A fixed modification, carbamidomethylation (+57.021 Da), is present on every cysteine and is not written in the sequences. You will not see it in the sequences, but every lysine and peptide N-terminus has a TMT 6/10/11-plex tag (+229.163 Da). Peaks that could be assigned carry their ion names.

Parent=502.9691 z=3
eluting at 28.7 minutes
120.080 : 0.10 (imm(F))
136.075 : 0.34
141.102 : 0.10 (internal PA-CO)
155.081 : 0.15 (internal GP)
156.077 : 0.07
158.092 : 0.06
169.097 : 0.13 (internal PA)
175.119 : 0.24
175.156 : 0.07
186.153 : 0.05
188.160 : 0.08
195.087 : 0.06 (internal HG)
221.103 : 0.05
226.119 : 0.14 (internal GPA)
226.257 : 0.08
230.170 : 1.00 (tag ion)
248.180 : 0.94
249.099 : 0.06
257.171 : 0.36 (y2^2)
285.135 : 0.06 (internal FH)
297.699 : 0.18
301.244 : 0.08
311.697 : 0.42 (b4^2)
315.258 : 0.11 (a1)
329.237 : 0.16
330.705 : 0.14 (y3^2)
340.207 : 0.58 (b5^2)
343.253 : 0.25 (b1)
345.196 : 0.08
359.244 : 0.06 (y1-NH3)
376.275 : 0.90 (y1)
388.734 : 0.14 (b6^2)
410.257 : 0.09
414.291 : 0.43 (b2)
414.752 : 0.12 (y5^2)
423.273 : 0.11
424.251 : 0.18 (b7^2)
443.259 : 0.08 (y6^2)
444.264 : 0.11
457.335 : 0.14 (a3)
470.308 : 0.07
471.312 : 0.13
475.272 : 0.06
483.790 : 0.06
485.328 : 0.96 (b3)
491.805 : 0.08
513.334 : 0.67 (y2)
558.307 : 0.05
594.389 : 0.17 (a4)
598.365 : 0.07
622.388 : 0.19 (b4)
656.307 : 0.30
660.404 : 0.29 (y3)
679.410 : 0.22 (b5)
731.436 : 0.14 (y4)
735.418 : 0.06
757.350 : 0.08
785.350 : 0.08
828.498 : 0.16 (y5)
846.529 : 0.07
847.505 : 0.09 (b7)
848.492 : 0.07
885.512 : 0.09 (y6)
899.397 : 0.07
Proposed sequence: LAAHGPAFHK
ID confidence: 99%
Theoretical neutral mass: 1505.8873 Da | Precursor mass error: -1.2 ppm | Cleavages seen: 9 of 9 | Source protein: Bis(5'-adenosyl)-triphosphatase ENPP4 (ENPP4, Q9Y6X5) | Taxon: Homo sapiens | Observed mass: 1505.885 Da | Specificity: one end was not made by the enzyme

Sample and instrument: The material is from Homo sapiens. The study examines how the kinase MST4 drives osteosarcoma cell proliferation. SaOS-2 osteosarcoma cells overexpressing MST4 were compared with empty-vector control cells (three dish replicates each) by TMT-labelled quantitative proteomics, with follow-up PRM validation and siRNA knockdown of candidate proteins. Experimental condition: strain: SaOS-2; material: osteosarcoma cells; tmt mix: MST4 overexpression and empty vector control, three replicates each. Digestion: trypsin. MS2 spectra: HCD, acquired on Orbitrap Fusion.